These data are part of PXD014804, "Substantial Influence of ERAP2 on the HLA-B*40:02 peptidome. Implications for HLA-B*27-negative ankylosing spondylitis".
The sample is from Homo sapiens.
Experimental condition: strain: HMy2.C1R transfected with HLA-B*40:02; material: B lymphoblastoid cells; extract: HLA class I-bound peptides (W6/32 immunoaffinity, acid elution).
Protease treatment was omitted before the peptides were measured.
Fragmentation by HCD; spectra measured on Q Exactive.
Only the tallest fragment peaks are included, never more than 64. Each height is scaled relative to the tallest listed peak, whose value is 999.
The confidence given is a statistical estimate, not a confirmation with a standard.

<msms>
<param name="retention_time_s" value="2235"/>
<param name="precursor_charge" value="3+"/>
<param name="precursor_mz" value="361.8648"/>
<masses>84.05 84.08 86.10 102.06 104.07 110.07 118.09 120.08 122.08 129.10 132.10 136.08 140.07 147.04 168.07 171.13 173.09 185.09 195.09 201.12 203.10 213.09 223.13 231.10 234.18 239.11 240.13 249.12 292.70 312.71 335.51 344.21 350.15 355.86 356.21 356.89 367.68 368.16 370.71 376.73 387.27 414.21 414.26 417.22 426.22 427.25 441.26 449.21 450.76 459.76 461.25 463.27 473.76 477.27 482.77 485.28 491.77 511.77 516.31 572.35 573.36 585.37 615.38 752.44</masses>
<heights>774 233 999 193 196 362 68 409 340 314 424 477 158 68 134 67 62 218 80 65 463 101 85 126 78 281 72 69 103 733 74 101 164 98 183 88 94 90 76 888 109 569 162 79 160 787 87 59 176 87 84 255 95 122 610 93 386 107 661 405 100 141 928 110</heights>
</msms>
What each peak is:
132.10 y(1) +L
387.27 y(3) +RV
516.31 y(4) +E
615.38 y(5) +V
752.44 y(6) +H
376.73 y(6)²⁺
427.25 y(7)²⁺ +T
491.77 y(8)²⁺ +E
231.10 b(2) +TE
482.77 y(8)-H2O²⁺
213.09 b(2)-H2O
203.10 a(2)
355.86 p-H2O³⁺
239.11 internal TH
350.15 internal ETH-H2O
368.16 internal ETH
84.05 immonium E-H2O
86.10 immonium L/I
102.06 immonium E
110.07 immonium H
Top candidate: TETHVERVL, 99%
Modifications: none
Chemical formula: C46H78N14O16
Theoretical neutral mass: 1082.5720 Da
Error: +0.5 ppm
Matched intensity: 54%
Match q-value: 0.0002
Residues whose order the peaks leave open: R7-V8